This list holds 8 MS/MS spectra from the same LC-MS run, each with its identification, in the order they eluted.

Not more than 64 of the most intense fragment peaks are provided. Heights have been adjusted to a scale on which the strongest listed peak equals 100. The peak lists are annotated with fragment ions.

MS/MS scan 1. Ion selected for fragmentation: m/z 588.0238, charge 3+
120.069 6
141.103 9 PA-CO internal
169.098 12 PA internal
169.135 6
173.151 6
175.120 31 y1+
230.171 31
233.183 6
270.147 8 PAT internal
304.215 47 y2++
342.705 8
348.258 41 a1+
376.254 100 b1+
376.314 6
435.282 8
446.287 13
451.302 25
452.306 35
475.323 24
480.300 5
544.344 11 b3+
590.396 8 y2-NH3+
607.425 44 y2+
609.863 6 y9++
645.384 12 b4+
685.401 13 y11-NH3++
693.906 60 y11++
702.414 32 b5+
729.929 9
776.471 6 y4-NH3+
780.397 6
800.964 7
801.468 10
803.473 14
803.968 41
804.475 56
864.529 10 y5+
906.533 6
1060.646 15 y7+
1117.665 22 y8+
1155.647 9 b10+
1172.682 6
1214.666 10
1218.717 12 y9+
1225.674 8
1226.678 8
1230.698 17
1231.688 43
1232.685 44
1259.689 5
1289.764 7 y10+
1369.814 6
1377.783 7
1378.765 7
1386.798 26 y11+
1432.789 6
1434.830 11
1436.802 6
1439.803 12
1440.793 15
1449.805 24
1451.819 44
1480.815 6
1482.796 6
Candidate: (tmtpro)-APATGPVAADK(tmtpro)R (0.99)
Mass error: +5.8 ppm
Explained intensity: 47%
Species: Mus musculus

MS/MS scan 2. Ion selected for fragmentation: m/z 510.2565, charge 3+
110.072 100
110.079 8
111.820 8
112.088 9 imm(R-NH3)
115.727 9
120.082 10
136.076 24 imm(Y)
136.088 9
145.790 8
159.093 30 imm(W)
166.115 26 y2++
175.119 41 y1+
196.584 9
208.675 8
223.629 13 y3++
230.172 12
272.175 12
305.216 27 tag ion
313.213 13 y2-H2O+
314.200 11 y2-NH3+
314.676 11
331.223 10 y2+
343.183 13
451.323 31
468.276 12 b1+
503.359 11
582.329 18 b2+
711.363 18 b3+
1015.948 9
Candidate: (tmtpro)-YNEWADDRR (0.99)
Mass error: +5.6 ppm
Explained intensity: 49%

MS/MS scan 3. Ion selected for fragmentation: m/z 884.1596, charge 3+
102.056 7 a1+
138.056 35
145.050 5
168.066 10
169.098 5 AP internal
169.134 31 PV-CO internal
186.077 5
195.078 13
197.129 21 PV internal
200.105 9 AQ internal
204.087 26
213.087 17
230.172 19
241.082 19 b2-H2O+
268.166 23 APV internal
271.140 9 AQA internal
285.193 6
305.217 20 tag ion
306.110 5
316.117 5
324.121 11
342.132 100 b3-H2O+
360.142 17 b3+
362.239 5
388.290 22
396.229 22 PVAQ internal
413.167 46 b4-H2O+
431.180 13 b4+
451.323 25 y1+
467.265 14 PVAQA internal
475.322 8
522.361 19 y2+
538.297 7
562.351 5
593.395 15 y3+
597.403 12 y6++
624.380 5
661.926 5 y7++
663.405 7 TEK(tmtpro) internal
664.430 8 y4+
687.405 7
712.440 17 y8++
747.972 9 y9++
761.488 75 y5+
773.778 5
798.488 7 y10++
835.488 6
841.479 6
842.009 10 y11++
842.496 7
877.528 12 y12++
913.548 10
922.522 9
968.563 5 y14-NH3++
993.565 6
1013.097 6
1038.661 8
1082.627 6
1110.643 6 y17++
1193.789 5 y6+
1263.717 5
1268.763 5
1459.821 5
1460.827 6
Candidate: (ac)-SETAPVAQAASTATEK(tmtpro)PAAAK(tmtpro) (0.99)
Mass error: +3.7 ppm
Explained intensity: 66%
Species: Mus musculus

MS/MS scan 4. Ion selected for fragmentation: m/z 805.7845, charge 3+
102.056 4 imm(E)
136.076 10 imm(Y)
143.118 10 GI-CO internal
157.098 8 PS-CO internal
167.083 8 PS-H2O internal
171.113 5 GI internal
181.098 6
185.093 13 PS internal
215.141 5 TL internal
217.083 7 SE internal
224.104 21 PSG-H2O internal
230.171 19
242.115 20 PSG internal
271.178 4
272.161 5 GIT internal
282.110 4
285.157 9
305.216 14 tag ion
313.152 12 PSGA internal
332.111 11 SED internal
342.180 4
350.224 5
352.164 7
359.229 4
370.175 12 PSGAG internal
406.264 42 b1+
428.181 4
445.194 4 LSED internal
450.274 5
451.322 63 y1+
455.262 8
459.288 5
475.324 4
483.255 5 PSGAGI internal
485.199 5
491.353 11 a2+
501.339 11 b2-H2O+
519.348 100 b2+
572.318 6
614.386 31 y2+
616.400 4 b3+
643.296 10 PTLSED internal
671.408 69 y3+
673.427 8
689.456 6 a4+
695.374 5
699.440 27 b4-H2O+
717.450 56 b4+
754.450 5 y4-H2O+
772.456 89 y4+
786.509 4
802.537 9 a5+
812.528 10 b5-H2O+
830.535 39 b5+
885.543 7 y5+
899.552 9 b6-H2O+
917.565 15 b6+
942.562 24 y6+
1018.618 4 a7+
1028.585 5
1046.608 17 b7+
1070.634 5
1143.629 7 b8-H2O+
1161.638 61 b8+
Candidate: (tmtpro)-TLPTLSEDPSGAGITGYK(tmtpro) (0.99)
Mass error: +5.2 ppm
Explained intensity: 88%
Species: Mus musculus

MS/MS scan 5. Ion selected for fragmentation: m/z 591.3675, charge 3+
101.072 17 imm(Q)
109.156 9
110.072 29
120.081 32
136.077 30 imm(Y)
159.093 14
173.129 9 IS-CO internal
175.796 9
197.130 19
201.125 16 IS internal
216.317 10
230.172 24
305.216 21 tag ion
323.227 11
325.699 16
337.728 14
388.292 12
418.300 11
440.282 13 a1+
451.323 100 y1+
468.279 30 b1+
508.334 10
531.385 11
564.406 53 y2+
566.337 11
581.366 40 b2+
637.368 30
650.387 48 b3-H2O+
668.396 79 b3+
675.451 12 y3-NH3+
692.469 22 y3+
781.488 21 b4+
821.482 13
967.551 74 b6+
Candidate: (tmtpro)-YISIADIQIK(tmtpro) (0.99)
Mass error: +3.7 ppm
Explained intensity: 67%
Species: Mus musculus

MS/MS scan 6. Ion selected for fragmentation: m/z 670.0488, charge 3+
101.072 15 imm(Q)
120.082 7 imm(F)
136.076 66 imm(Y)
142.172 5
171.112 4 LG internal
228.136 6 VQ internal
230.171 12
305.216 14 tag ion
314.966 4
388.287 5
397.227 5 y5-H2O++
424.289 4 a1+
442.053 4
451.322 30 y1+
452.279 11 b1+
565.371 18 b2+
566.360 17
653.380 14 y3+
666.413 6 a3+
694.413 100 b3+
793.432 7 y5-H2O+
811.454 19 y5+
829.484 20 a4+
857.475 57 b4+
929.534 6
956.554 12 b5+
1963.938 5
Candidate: (tmtpro)-FLEYVQLGTSDK(tmtpro) (0.99)
Mass error: +3.6 ppm
Explained intensity: 88%
Species: Mus musculus

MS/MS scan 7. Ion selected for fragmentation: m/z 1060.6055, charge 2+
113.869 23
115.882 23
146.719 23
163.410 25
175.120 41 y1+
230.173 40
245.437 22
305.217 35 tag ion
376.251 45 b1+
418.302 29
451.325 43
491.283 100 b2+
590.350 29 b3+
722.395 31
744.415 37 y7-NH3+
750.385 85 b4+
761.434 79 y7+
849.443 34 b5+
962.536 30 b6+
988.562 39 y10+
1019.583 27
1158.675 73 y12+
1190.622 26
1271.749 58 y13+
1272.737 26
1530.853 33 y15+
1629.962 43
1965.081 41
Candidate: (tmtpro)-ADVC(cam)VLGIGAVPATGFLR (0.99)
Mass error: +8.5 ppm
Explained intensity: 63%
Species: Mus musculus

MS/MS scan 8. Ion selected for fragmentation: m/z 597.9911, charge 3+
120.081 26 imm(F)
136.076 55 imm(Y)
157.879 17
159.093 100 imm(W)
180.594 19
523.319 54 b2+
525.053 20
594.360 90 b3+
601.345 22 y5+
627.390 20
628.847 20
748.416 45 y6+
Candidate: (tmtpro)-AFAYTWFNLQAR (0.90)
Mass error: +4.8 ppm
Explained intensity: 80%

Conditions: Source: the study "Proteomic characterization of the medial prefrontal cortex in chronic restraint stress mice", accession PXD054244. Taxonomy: Mus musculus. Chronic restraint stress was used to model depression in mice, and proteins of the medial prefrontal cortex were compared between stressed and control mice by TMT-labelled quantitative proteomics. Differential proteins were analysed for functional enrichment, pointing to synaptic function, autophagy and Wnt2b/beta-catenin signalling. Recorded for this sample: material: medial prefrontal cortex. Protein cleavage by trypsin. Mass spectrometer: Orbitrap Fusion Lumos.